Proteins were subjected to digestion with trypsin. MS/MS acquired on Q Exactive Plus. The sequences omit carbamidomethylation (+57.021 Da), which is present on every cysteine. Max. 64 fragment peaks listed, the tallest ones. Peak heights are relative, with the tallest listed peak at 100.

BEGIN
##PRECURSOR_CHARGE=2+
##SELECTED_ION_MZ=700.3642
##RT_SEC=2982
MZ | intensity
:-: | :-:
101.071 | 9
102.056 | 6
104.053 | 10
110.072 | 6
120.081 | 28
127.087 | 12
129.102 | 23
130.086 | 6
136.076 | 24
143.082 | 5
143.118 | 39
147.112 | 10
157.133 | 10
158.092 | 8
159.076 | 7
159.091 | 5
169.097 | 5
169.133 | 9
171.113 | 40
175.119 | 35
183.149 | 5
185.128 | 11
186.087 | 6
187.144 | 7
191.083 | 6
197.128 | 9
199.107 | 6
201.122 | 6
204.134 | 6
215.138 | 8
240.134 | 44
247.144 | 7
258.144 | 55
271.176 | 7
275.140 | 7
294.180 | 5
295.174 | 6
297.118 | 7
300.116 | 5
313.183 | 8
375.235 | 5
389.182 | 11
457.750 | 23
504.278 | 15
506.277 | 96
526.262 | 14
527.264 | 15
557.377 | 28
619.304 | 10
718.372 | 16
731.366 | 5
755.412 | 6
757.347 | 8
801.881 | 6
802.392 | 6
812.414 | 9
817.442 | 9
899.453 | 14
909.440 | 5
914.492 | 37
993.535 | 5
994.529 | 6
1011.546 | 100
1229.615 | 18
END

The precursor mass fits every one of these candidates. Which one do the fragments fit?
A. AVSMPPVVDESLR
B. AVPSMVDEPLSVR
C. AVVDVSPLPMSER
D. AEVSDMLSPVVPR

The answer is A. How many b and y ions does each candidate match? 14 for A, 5 for B, 3 for C and 1 for D.

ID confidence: 99%
Fragment assignments:
y1 175.119
y3 375.235
y4 504.278
y5 619.304
y6 718.372
y7 817.442
y8 914.492
y8(2+) 457.750
y9 1011.546
y9(2+) 506.277
y11 1229.615
b2 171.113
b3 258.144
b4 389.182
y1-NH3 158.092
y2-NH3 271.176
y9-H2O 993.535
y9-NH3 994.529
b3-H2O 240.134
a2 143.118
internal PV-CO 169.133
internal PV 197.128
internal SL 201.122
internal PPV 294.180
imm E 102.056
imm M 104.053